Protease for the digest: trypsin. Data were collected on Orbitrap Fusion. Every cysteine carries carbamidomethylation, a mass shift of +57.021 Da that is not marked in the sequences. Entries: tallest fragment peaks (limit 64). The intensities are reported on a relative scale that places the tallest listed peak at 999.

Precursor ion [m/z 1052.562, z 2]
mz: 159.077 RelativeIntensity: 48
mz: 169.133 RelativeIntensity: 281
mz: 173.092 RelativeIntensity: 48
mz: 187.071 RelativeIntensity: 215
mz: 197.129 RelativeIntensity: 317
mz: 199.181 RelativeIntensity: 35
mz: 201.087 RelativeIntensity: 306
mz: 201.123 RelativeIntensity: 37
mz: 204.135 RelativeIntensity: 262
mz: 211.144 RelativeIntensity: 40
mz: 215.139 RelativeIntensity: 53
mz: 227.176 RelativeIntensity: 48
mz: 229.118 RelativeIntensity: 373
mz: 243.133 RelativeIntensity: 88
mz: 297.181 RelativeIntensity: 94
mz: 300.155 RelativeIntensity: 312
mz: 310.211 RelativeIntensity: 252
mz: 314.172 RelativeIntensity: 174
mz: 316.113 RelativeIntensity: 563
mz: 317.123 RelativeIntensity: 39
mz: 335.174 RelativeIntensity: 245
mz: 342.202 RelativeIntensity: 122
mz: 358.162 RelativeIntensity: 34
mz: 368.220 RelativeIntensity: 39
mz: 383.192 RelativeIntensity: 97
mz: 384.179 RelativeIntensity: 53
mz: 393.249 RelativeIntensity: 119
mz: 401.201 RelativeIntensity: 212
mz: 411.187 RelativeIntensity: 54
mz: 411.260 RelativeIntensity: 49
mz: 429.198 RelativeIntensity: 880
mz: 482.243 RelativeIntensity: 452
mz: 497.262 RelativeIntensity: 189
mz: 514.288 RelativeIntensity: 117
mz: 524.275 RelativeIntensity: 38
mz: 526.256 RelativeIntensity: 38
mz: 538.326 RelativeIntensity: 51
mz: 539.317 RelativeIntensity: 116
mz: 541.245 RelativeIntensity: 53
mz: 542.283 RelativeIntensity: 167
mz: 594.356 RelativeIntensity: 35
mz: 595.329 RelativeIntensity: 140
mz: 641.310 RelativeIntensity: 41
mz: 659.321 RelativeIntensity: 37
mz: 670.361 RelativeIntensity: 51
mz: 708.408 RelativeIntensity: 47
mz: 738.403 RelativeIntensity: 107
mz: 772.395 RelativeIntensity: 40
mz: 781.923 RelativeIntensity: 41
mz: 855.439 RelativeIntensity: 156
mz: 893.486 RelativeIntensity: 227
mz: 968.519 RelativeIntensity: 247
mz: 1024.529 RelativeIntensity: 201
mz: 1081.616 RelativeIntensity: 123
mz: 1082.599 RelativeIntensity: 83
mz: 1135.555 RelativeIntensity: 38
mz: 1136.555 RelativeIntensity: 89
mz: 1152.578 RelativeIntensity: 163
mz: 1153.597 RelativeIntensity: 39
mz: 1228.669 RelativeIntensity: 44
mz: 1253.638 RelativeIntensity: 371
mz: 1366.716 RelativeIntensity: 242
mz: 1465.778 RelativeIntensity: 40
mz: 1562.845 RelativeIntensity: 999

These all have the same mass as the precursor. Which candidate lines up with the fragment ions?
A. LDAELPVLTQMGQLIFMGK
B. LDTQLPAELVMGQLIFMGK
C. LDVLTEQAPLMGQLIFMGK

Select A (LDAELPVLTQMGQLIFMGK). Totals of matched b and y ions: 18 for A, 8 for B and 8 for C.

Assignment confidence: 0.99
Labelled peaks: 159.08: int. DA-CO, 169.13: int. PV-CO, 173.09: int. AE-CO, 187.07: int. DA, 197.13: int. PV, 199.18: int. LI-CO, 201.09: int. AE, 201.12: a2, 204.14: y2, 211.14: int. LP, 215.14: int. LT, 227.18: int. LI, 229.12: b2, 243.13: int. EL, 300.16: b3, 310.21: int. LPV, 314.17: int. AEL, 316.11: int. DAE, 335.17: y3, 401.20: a4, 411.19: b4-H2O, 411.26: int. PVLT, 429.20: b4, 482.24: y4, 514.29: a5, 524.28: b5-H2O, 539.32: int. PVLTQ, 542.28: b5, 595.33: y5, 670.36: int. PVLTQM, 708.41: y6, 738.40: b7, 781.92: y14^2, 893.49: y8, 1024.53: y9, 1135.56: y10-NH3, 1152.58: y10, 1253.64: y11, 1366.72: y12, 1465.78: y13, 1562.85: y14